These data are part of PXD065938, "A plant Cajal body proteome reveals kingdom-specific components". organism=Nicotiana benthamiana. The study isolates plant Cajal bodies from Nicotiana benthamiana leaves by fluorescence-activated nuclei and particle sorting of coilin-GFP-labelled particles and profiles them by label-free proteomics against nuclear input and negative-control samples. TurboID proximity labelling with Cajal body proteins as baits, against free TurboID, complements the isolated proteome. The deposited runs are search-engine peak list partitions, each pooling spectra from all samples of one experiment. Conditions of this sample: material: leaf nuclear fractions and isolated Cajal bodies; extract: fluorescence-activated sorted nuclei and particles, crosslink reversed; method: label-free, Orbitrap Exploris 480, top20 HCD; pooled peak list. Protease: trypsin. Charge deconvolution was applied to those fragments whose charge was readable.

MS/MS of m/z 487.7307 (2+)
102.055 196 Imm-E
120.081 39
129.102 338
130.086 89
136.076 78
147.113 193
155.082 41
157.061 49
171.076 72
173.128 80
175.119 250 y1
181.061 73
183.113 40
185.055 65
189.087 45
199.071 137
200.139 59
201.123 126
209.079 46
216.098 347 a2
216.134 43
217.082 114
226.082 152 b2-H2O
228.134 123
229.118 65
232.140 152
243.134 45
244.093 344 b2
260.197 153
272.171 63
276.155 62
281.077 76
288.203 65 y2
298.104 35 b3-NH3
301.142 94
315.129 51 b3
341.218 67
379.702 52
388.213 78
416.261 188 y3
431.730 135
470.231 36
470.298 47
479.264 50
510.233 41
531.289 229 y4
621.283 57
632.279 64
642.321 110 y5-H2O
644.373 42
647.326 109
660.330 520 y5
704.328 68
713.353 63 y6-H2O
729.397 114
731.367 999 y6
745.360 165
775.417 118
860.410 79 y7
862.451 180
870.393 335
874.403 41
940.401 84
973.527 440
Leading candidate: NEAEDQIR
Confidence in the match: 99%
Modified residues: none
Formula: C38H63N13O17
Calculated mass: 973.4465 Da
Share of listed intensity explained: 43%
Observed mass: 973.447 Da